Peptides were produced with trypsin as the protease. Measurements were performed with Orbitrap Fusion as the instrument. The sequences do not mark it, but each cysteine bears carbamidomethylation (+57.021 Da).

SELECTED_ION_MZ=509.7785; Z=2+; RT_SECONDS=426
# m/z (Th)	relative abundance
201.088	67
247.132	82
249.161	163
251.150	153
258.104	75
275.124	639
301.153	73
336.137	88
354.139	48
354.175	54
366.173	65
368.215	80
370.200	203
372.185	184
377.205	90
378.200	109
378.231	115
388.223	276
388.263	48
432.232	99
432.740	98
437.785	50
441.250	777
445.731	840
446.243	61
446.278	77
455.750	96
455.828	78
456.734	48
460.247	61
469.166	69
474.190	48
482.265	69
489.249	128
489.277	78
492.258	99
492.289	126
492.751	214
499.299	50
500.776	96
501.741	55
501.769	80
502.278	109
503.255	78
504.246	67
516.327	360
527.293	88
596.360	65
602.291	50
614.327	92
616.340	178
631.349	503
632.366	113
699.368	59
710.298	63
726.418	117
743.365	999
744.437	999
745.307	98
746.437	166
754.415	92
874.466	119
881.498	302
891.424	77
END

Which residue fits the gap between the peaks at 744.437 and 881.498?
For a gap of 137.061, the match is histidine (H), with residue mass 137.059.

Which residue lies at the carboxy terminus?
The residue is lysine (K).

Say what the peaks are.
| m/z | ion |
|---|---|
| 516.327 | y5 |
| 631.349 | y6 +D |
| 744.437 | y7 +L |
| 881.498 | y8 +H |
| 441.250 | y8²⁺ |
| 275.124 | b2 +HH |
| 499.299 | y5-NH3 |
| 614.327 | y6-NH3 |
| 726.418 | y7-H2O |
| 432.740 | y8-NH3²⁺ |
| 370.200 | b3-H2O |
| 247.132 | a2 |
| 500.776 | precursor-H2O²⁺ |

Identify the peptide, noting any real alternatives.
HHLDGGVRK
Confidence: 0.99
Runners-up: none

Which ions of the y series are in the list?
y5, y6, y7 and y8.

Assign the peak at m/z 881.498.
That peak, m/z 881.498, is y8: the last 8 residues (HLDGGVRK), charge 1+.